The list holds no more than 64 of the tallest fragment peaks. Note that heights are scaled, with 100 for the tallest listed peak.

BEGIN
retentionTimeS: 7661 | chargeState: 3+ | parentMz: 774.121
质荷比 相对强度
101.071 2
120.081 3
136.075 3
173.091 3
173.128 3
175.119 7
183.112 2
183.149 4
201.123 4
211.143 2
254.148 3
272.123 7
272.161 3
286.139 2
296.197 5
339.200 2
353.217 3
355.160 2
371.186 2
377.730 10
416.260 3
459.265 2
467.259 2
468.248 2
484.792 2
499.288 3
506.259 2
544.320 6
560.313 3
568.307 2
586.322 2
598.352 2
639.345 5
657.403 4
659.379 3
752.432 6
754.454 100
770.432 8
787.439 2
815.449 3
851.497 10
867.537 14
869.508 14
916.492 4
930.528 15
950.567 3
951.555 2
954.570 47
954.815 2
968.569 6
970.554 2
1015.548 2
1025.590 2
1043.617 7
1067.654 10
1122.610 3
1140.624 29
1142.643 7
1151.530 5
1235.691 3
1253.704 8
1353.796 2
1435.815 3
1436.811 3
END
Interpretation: LGTVGGTALVVGDLISLPIQQLR
Probability: 99%
Alternatives: none close
Mods: none
Elemental formula: C104H182N28O31
Intensity explained: 80%
Bond coverage: 15 of 22
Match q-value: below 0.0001
Measured neutral mass: 2319.341 Da
Stretches of unproven order: L1-T3, V4-T7, A8-L9, Q21-L22
Assignments:
* 101.071 = immonium Q
* 173.091 = internal TA
* 173.128 = internal TV-CO
* 175.119 = y_1
* 183.112 = internal TV-H2O
* 183.149 = internal LP-CO
* 201.123 = internal TV
* 211.143 = internal LP
* 254.148 = b_3-H2O
* 272.123 = internal VGD
* 272.161 = b_3
* 286.139 = internal GDL
* 339.200 = internal PIQ
* 353.217 = b_4-H2O
* 377.730 = y_6 2+
* 416.260 = y_3
* 467.259 = b_6-H2O
* 544.320 = y_4
* 568.307 = b_7-H2O
* 586.322 = b_7
* 639.345 = b_8-H2O
* 657.403 = y_5
* 752.432 = b_9-H2O
* 754.454 = y_6
* 770.432 = b_9
* 851.497 = b_10-H2O
* 867.537 = y_7
* 869.508 = b_10
* 950.567 = b_11-H2O
* 954.570 = y_8
* 968.569 = b_11
* 1025.590 = b_12
* 1067.654 = y_9
* 1122.610 = b_13-H2O
* 1140.624 = b_13
* 1235.691 = b_14-H2O
* 1253.704 = b_14
* 1435.815 = b_16-H2O
* 1436.811 = b_16-H2O isotope

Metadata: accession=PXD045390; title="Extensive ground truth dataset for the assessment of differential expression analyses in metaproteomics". Protease: trypsin. Measured on Orbitrap Exploris 480 (HCD).